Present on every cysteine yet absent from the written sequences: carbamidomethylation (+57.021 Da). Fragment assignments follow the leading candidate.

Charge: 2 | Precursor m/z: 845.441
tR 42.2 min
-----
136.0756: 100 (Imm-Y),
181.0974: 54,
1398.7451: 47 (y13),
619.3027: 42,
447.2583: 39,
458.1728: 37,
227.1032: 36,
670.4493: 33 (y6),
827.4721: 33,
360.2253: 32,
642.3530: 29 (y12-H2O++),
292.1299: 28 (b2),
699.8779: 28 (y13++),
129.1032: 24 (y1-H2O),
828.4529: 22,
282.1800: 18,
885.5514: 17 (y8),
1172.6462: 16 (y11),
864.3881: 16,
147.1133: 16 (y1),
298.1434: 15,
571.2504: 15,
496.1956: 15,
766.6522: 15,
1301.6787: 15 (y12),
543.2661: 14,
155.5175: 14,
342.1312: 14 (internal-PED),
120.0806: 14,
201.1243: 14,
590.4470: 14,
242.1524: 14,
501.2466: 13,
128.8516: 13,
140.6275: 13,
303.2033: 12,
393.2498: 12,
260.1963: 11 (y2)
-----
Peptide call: YQPEDATTNPSLILK
Probability correct: 0.99
Mods: none | Formula: C75H120N18O26 | Theoretical neutral mass: 1688.8621 Da | Intensity explained: 41% | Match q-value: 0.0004 | Neutral mass: 1688.867 Da

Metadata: Cleavage enzyme: trypsin. Acquired on LTQ Orbitrap with HCD.